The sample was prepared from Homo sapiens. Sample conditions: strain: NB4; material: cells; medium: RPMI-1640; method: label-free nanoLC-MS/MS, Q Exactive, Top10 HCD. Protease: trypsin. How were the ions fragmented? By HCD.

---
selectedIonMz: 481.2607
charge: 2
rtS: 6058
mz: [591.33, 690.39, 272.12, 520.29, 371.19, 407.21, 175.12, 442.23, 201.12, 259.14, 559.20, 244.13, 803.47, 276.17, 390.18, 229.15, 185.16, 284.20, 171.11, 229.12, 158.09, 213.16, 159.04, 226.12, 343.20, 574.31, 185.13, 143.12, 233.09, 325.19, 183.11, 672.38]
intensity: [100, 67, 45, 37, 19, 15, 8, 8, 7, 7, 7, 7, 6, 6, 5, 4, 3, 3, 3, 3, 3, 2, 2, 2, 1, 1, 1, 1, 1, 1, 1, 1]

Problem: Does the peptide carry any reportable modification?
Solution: Yes, record carbamylation on the N-terminus.

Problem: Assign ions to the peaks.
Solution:
m/z 175.12: y1 +R
m/z 276.17: y2 +T
m/z 407.21: y3 +M
m/z 520.29: y4 +L
m/z 591.33: y5 +A
m/z 690.39: y6 +V
m/z 803.47: y7 +I
m/z 159.04: b1 +(carb)-D
m/z 272.12: b2 +I
m/z 371.19: b3 +V
m/z 442.23: b4 +A
m/z 158.09: y1-NH3
m/z 259.14: y2-NH3
m/z 390.18: y3-NH3
m/z 672.38: y6-H2O
m/z 244.13: a2
m/z 343.20: a3
m/z 143.12: internal VA-CO
m/z 171.11: internal VA
m/z 185.13: internal AL
m/z 185.16: internal IV-CO
m/z 213.16: internal IV
m/z 233.09: internal MT
m/z 284.20: internal IVA

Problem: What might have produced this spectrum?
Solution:
  (carb)-DIVALMTR (prob. 99%)